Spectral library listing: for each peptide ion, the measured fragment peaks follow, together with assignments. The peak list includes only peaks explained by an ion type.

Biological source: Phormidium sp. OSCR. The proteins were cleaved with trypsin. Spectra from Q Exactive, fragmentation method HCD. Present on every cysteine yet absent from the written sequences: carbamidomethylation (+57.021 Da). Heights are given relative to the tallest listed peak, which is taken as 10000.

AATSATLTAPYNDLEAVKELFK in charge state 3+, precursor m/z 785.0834
- (204.134, 4951) = y3(2+)
- (226.118, 1555) = b3-18
- (244.129, 1816) = b3
- (294.180, 1661) = y2
- (313.150, 2687) = b4-18
- (384.187, 2204) = b5-18
- (485.236, 1634) = b6-18
- (664.405, 1834) = y5
- (783.414, 10000) = y13(2+)
- (818.933, 3550) = y14(2+)
- (834.519, 1687) = y7
- (869.453, 3075) = y15(2+)
- (963.556, 1470) = y8
- (1076.656, 1457) = y9
- (1191.662, 1378) = y10
- (1305.695, 1623) = y11
- (1565.821, 4525) = y13
Est. probability: 0.99

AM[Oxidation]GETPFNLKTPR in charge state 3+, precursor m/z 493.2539
- (120.081, 10000) = imm F
- (155.081, 4262) = b2-64
- (158.092, 2558) = y1-17
- (175.119, 6684) = y1
- (219.080, 2291) = b2
- (272.171, 1730) = y2
- (359.171, 1442) = PFN internal
- (373.219, 2971) = y3
- (471.920, 1610) = p-64(3+)
- (486.785, 6792) = y8(2+)
- (501.313, 2424) = y4
- (537.309, 3338) = y9(2+)
- (630.340, 3292) = y11(2+)
- (728.439, 2356) = y6
- (972.558, 3508) = y8
Est. probability: 0.99

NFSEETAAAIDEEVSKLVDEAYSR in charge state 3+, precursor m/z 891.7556
- (185.128, 568) = AI internal
- (201.122, 922) = ID-28 internal
- (217.080, 648) = SE internal
- (217.098, 1570) = FS-18 internal
- (229.116, 576) = ID internal
- (234.122, 10000) = a2
- (235.106, 632) = FS internal
- (245.093, 1186) = b2-17
- (259.091, 758) = EE internal
- (262.118, 4072) = b2
- (262.148, 676) = y2
- (331.138, 1053) = b3-18
- (346.125, 633) = SEE internal
- (349.148, 901) = b3
- (425.213, 296) = y3
- (460.182, 581) = b4-18
- (496.251, 938) = y4
- (625.291, 3352) = y5
- (740.315, 1843) = y6
- (762.876, 566) = y13(2+)
- (820.382, 1068) = y14(2+)
- (839.386, 1866) = y7
- (876.931, 1349) = y15(2+)
- (912.450, 1841) = y16(2+)
- (947.970, 2529) = y17(2+)
- (952.466, 1978) = y8
- (983.483, 1782) = y18(2+)
- (1034.008, 1910) = y19(2+)
- (1080.554, 1035) = y9
- (1089.524, 690) = y20-18(2+)
- (1098.532, 1345) = y20(2+)
- (1163.050, 1249) = y21(2+)
- (1167.590, 2495) = y10
- (1206.567, 3862) = b22(2+)
- (1266.661, 1477) = y11
- (1395.707, 599) = y12
- (1524.744, 773) = y13
- (1639.777, 2090) = y14
- (1752.838, 960) = y15
- (1823.893, 711) = y16
Est. probability: 0.99